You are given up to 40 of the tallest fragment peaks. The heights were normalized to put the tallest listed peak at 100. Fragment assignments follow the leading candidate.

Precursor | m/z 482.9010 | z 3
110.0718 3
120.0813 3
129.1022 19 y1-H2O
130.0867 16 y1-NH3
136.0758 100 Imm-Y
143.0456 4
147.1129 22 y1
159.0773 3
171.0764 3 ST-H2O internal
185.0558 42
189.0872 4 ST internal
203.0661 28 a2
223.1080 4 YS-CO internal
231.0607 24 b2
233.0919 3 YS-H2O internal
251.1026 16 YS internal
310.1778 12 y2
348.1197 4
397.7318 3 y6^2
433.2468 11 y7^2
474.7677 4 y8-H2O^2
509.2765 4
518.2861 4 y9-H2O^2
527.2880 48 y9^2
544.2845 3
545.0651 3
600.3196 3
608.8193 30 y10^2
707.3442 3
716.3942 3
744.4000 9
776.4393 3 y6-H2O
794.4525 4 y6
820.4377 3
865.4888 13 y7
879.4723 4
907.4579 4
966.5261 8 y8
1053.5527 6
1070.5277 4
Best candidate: DDYSTAQRVTYK [0.99]
Chemical formula: C62H95N17O23
Calculated monoisotopic mass: 1445.6787 Da
Precursor error: +1.7 ppm
Intensity explained: 78%
Backbone bonds with an ion: 7 of 11
Order not shown by the fragments: Q7-T10

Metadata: Species of origin: Homo sapiens. Sample details: strain: U2OS; extract: His10-SUMO-2 conjugate purification (denaturing). Protein digestion was performed with trypsin. The method of fragmentation was HCD.